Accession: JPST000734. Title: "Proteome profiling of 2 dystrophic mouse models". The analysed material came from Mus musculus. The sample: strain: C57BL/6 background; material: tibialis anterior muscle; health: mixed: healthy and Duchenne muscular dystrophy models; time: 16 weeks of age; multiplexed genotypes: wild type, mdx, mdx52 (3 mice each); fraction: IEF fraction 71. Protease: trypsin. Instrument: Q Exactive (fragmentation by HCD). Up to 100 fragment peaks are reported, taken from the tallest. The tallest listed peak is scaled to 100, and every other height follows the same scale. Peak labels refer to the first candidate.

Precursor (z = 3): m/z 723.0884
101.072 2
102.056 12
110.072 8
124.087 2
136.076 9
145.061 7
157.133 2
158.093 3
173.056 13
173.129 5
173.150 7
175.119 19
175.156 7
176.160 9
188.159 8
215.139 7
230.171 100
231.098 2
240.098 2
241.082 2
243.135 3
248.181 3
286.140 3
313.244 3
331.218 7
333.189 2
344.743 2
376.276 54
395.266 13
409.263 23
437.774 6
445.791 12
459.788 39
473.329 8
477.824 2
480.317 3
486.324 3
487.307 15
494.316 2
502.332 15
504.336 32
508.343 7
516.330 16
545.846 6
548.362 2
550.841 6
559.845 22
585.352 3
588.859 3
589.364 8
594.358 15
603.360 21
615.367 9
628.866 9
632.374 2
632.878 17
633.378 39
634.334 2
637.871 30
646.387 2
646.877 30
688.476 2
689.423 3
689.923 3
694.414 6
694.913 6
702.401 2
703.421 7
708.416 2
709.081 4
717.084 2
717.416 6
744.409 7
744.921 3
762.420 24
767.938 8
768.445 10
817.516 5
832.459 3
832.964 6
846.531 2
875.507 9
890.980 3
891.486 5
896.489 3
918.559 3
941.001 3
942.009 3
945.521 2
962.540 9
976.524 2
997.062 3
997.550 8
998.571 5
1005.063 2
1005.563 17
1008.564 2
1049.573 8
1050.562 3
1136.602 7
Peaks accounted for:
101.072 immonium Q
102.056 immonium E
215.139 int. TL
230.171 intact tag
231.098 int. ET
243.135 int. LE
331.218 b1
344.743 b2(2+)
376.276 y1
409.263 b3(2+)
459.788 b4(2+)
486.324 y2-H2O
487.307 y2-NH3
504.336 y2
516.330 b5(2+)
550.841 b6-H2O(2+)
559.845 b6(2+)
594.358 b7-H2O(2+)
603.360 b7(2+)
615.367 y3-H2O
633.378 y3
637.871 b8-H2O(2+)
646.877 b8(2+)
688.476 b2
694.414 b9-H2O(2+)
694.913 b9-NH3(2+)
703.421 b9(2+)
717.084 precursor-H2O(3+)
717.416 precursor-NH3(3+)
744.409 y4-H2O
762.420 y4
767.938 b10(2+)
768.445 b10(2+) 13C
817.516 b3
832.459 b11(2+)
875.507 y5
896.489 b12(2+)
918.559 b4
945.521 y6-NH3
962.540 y6
1049.573 y7
1136.602 y8
Possible identities: {"(+229.16)-TK(+229.16)ETLSSSLEEQK(+229.16)": "almost certain"}
PTMs: a TMT 6/10/11-plex tag on the N-terminus, a TMT 6/10/11-plex tag on K2 and a TMT 6/10/11-plex tag on K13
Calculated monoisotopic mass: 2166.2352 Da
Error: +3.8 ppm
Cleavages seen: 12 of 12
Observed mass: 2166.243 Da
Order not shown by the fragments: none